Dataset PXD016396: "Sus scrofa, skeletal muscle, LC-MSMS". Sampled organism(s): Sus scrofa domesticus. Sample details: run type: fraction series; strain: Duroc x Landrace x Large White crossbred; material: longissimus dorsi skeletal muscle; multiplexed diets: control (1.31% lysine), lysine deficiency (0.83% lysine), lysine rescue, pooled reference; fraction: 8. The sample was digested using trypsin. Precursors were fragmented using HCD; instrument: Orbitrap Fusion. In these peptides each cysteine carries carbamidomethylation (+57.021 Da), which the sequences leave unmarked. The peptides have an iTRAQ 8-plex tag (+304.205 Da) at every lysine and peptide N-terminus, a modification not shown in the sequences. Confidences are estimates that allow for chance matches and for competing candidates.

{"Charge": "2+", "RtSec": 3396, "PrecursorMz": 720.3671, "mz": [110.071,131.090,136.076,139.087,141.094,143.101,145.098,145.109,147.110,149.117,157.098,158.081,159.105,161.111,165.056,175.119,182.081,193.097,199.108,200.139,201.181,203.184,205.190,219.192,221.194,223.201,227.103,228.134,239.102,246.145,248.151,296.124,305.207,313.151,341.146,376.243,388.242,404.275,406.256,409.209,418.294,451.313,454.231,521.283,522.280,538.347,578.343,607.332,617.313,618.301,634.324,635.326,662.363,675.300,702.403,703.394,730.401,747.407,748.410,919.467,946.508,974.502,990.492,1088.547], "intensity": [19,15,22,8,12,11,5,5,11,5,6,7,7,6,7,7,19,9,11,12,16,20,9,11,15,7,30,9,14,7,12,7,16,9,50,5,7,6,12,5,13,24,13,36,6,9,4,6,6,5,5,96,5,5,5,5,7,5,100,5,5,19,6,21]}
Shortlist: {"TDNLPENLGY": "99%"}
PTMs: only the fixed ones
Chemical formula: C56[13C]7H98N15[15N]O22
Calculated monoisotopic mass: 1438.7247 Da
Precursor mass error: -3.5 ppm
Share of listed intensity explained: 56%
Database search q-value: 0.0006
Precursor neutral mass: 1438.720 Da
Termini: one end was not made by the enzyme
Annotated peaks:
182.08: y1 +Y
239.10: y2 +G
406.26: b1 +T
521.28: b2 +D
635.33: b3 +N
748.41: b4 +L
974.50: b6 +PE
1088.55: b7 +N
675.30: y6-NH3
617.31: b3-H2O
618.30: b3-NH3
730.40: b4-H2O
607.33: a3
946.51: a6
199.11: int(PE-CO)
200.14: int(NL-CO)
227.10: int(PE)
228.13: int(NL)
341.15: int(PEN)
454.23: int(NLPE)
136.08: imm Y